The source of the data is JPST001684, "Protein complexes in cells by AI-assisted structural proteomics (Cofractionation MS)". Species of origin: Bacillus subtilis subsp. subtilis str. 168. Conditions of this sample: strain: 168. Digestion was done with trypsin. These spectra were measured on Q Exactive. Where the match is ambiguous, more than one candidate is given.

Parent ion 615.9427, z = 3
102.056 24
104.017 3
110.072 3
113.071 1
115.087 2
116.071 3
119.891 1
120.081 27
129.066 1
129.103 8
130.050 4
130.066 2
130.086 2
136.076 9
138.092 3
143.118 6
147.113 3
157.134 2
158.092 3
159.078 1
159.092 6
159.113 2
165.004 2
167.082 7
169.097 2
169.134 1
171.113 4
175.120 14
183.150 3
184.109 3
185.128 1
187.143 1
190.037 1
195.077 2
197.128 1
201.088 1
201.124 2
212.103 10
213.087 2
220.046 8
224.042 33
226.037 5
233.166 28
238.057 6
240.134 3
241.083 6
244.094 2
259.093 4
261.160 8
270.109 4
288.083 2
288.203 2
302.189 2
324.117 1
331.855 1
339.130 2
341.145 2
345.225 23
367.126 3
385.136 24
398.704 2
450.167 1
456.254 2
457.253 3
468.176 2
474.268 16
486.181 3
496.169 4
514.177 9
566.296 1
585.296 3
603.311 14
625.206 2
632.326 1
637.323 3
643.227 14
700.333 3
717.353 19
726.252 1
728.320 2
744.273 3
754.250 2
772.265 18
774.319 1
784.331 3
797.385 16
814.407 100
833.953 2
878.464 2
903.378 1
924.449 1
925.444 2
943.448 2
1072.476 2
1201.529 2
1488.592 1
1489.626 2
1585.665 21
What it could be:
#1 IFPN[Deamidated]GDEEEPNEEGLR (probable)
Theoretical neutral mass: 1844.8065 Da | Explained intensity: 65% | Bond coverage: 10 of 15 | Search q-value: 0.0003 | Protein: Aryl-phospho-beta-D-glucosidase BglH (bglH, P40740) | Position in protein: 92-107 | Residues whose order the peaks leave open: I1-F2, P3-D6
Peak labels:
175.12  y1+
288.20  y2+
345.23  y3+
474.27  y4+
603.31  y5+
717.35  y6+
814.41  y7+
943.45  y8+
1201.53  y10+
1585.67  y14+
261.16  b2+
903.38  b8+
158.09  y1-NH3+
456.25  y4-H2O+
585.30  y5-H2O+
700.33  y6-NH3+
797.39  y7-NH3+
398.70  y7-H2O++
925.44  y8-H2O+
784.33  y14-H2O++
233.17  a2+
143.12  internal-GL-CO
171.11  internal-GL
184.11  internal-PN-CO
212.10  internal-PN
213.09  internal-PN[Deamidated]
241.08  internal-EE-H2O
244.09  internal-NE
259.09  internal-EE
270.11  internal-PN[Deamidated]G
288.08  internal-N[Deamidated]GD
341.15  internal-EPN
385.14  internal-PN[Deamidated]GD
514.18  internal-PN[Deamidated]GDE
102.06  immonium E
120.08  immonium F